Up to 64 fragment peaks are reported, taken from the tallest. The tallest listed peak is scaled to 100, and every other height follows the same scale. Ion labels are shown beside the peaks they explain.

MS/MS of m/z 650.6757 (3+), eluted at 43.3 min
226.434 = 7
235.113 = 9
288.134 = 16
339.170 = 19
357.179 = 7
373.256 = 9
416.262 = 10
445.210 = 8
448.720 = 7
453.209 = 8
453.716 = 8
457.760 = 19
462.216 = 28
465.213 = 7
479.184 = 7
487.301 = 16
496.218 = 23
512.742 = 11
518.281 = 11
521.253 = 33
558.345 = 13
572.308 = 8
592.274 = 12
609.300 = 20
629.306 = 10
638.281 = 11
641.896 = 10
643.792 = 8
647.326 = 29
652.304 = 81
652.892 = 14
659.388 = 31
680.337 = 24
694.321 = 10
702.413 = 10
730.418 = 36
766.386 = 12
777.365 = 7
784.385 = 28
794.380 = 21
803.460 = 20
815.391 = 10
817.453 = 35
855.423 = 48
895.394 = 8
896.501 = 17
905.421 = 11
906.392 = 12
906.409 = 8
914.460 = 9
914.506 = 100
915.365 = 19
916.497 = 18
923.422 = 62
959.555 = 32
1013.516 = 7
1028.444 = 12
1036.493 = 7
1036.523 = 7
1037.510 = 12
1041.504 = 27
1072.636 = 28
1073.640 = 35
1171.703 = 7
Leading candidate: unidentified

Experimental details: In terms of species, the sample is from Adineta vaga. Conditions of this sample: material: whole animal soluble protein extract. Proteins were subjected to digestion with trypsin. Spectra were acquired on timsTOF Pro.